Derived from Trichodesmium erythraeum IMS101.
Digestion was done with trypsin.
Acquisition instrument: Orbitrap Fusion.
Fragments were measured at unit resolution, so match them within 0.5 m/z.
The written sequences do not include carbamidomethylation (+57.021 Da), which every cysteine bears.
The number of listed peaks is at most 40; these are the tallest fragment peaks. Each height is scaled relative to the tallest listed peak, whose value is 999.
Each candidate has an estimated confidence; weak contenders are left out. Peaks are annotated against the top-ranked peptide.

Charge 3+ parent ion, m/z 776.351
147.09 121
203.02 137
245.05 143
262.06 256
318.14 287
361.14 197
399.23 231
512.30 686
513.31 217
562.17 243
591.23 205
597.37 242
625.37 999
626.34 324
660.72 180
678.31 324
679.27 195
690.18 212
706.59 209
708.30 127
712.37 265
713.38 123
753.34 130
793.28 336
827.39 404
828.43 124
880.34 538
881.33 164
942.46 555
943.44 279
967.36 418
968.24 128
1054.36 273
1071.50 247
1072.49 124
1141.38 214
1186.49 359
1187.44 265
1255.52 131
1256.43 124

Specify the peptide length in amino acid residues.
21 residues long.

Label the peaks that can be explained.
y1 +K = 147.09; y2 +D = 262.06; y3 +V = 361.14; y5 +TE = 591.23; y6 +S = 678.31; y7 +D = 793.28; y8 +S = 880.34; y9 +S = 967.36; y10 +S = 1054.36; y11 +S = 1141.38; b3 +RIE = 399.23; b4 +I = 512.30; b5 +I = 625.37; b6 +S = 712.37; b7 +D = 827.39; b8 +D = 942.46; b9 +E = 1071.50; b10 +D = 1186.49; y2-NH3 = 245.05; y11-H2O 2+ = 562.17; b11-H2O = 1255.52; a5 = 597.37; b4 13C = 513.31; b5 13C = 626.34; b6 13C = 713.38; b7 13C = 828.43; y8 13C = 881.33; b8 13C = 943.44; y9 13C = 968.24; b9 13C = 1072.49; b10 13C = 1187.44

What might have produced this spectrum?
RIEIISDDEDSSSSDSTEVDK
Conf.: 99%
Close rivals: none close

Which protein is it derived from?
Polyhydroxyalkanoate synthesis regulator phasin (Tery_1600, Q115E5), residues 86 to 106.

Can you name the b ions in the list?
b3, b4, b5, b6, b7, b8, b9 and b10.